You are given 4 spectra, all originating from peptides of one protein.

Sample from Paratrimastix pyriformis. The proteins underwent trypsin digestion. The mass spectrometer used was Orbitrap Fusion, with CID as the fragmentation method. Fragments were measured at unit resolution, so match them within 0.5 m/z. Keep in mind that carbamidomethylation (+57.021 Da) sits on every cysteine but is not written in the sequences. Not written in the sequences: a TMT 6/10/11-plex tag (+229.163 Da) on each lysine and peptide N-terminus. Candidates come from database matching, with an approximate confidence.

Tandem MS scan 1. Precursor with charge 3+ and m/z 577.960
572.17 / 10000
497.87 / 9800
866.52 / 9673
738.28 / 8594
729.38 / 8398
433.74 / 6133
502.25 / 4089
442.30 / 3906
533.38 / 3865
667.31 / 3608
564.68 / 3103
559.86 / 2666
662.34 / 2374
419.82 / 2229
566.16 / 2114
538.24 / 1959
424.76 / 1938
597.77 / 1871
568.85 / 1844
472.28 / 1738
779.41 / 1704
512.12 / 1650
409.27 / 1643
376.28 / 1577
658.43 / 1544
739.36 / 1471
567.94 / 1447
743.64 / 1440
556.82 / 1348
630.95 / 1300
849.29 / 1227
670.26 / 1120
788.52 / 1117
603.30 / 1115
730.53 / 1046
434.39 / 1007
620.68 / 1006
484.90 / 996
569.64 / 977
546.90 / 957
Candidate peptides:
1. LEWAHQAEEYAR	99%
Identified fragments: y3 = 409.27, y7++ or b5++ = 433.74, b2 = 472.28, b6++ = 497.87, y8++ = 502.25, b7++ = 533.38, y4 = 538.24, parent-H2O+++ = 572.17, b8++ = 597.77, y10++ = 630.95, b3 = 658.43, b9++ = 662.34, y5 = 667.31, b4 = 729.38, b4 isotope = 730.53, y6 = 738.28, y6 isotope = 739.36, b11++ = 779.41, b5 = 866.52

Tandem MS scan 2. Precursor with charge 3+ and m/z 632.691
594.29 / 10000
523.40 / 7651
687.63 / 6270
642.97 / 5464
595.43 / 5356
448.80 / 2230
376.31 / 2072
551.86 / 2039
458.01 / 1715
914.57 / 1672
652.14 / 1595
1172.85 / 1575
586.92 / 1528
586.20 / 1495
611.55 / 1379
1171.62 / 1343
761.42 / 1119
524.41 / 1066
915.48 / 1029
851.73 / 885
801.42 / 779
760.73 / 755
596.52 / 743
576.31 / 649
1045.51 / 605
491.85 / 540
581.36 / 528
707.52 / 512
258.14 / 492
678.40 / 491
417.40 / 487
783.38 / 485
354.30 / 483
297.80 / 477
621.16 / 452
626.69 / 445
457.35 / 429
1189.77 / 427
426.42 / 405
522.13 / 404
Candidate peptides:
1. LEVETIMGSIAM[Oxidation]K	99%
Identified fragments: y3++ = 297.80, y4++ = 354.30, y1 = 376.31, y6-H2O++ = 417.40, y6++ = 426.42, b6-H2O++ = 448.80, b6++ = 458.01, y7++ = 491.85, y2 or b7++ = 523.40, b8++ = 551.86, y3-H2O = 576.31, b9-H2O++ = 586.20, y3 = 594.29, b10-H2O++ = 642.97, b10++ = 652.14, b11-H2O++ = 678.40, b11++ = 687.63, y4 = 707.52, b5-H2O = 783.38, b5 = 801.42, y6 = 851.73, b6 = 914.57, b6 isotope = 915.48, b7 = 1045.51, b9-H2O = 1171.62, b9 = 1189.77

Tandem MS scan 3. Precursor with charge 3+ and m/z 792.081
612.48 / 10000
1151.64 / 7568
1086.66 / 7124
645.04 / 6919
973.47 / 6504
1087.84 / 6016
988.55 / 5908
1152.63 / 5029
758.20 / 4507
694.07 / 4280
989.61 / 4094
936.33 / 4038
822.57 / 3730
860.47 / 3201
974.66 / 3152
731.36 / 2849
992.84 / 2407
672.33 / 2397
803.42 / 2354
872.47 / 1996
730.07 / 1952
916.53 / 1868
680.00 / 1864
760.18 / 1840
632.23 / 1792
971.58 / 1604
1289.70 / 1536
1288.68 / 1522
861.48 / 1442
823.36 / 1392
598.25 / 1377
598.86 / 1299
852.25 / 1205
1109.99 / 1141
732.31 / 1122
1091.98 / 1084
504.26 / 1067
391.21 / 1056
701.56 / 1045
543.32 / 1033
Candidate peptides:
1. LAEEMLGLHYQEVQISER	99%
Identified fragments: y3 = 391.21, y4 = 504.26, b3 = 543.32, b9++ = 612.48, y5 = 632.23, y10++ = 645.04, b4 = 672.33, b10++ = 694.07, y11++ = 701.56, y12++ = 730.07, y6 = 731.36, y6 isotope = 732.31, b11++ = 758.20, b5 = 803.42, b12++ = 822.57, y14++ = 852.25, y7 = 860.47, y7 isotope = 861.48, b6 = 916.53, b14++ = 936.33, y8-NH3 = 971.58, b7 = 973.47, b7 isotope = 974.66, y8 = 988.55, y8 isotope = 989.61, b15++ = 992.84, b8 = 1086.66, b8 isotope = 1087.84, y9 = 1151.64, y9 isotope = 1152.63, y10 = 1288.68, y10 isotope = 1289.70

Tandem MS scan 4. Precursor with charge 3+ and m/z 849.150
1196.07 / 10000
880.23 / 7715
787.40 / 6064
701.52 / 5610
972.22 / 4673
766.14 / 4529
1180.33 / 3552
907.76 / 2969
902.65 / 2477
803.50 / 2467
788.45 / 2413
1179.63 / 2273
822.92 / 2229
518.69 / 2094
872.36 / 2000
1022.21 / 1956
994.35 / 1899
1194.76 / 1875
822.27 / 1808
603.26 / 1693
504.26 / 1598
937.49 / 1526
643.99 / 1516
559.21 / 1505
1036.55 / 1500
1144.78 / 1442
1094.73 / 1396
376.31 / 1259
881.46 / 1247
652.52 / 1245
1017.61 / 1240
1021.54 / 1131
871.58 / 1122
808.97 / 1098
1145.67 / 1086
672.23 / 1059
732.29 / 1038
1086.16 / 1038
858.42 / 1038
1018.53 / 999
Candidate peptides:
1. EAEIDAAKDEIVAEVQK	99%
Identified fragments: y1 = 376.31, y2 = 504.26, b3 = 559.21, y3 = 603.26, b8++ = 643.99, b4 = 672.23, b9++ = 701.52, y4 = 732.29, b10++ = 766.14, b5 = 787.40, b5 isotope = 788.45, y5 = 803.50, y10++ = 808.97, b11++ = 822.92, b6 = 858.42, b12++ = 872.36, y12++ = 880.23, y6 = 902.65, b13++ = 907.76, y13++ = 937.49, b14++ = 972.22, y14++ = 994.35, b15++ = 1021.54, y8 = 1144.78, y8 isotope = 1145.67

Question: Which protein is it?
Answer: Alpha-actinin A (PAPYR_10900, A0ABQ8U4V7).